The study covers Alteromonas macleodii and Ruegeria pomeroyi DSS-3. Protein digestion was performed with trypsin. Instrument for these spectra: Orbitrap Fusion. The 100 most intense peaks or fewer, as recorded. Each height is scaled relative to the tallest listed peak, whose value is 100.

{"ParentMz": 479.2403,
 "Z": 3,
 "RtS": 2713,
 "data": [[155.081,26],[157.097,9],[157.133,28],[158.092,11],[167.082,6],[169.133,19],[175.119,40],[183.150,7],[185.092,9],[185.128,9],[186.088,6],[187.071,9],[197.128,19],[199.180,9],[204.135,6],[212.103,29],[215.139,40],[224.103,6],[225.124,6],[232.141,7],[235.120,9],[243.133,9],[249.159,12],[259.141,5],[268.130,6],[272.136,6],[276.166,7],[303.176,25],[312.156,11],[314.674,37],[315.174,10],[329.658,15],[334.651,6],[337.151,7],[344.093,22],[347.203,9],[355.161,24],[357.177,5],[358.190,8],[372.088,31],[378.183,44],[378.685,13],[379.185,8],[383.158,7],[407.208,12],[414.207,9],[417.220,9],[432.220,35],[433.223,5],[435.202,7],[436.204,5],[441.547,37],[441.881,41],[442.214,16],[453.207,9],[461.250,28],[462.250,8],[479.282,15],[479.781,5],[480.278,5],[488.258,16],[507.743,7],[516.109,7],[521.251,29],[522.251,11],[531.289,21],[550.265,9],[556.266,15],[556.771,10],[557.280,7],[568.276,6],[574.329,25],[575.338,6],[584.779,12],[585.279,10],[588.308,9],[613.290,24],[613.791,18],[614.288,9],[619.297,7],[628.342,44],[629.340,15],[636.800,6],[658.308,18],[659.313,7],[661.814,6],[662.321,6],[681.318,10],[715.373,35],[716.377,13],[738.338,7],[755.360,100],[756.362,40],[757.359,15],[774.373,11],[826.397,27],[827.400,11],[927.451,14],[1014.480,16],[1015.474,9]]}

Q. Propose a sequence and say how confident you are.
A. IPGGPSTAPHNMTR (99%)

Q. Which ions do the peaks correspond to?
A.
158.092  y(1)-NH3
175.119  y(1)
183.150  a(2)
212.103  int PGG
259.141  y(2)-NH3
276.166  y(2)
329.658  y(5)++
357.177  int PSTA
378.183  y(6)++
378.685  y(6)++ M+1
379.185  y(6)++ M+2
407.208  y(3)
441.547  y(13)+++
441.881  y(13)+++ M+1
442.214  y(13)+++ M+2
507.743  y(9)++
521.251  y(4)
522.251  y(4) M+1
556.266  y(10)++
556.771  y(10)++ M+1
584.779  y(11)++
585.279  y(11)++ M+1
613.290  y(12)++
613.791  y(12)++ M+1
614.288  y(12)++ M+2
658.308  y(5)
659.313  y(5) M+1
661.814  y(13)++
662.321  y(13)++ M+1
738.338  y(6)-NH3
755.360  y(6)
756.362  y(6) M+1
757.359  y(6) M+2
826.397  y(7)
827.400  y(7) M+1
927.451  y(8)
1014.480  y(9)
Another precursor seems to contribute: ELSPVEAGR (2+, m/z 479.25): y(2) 232.141, b(2) 243.133, y(3) 303.176, y(4) 432.220, y(5) 531.289, y(6) 628.342, y(7) 715.373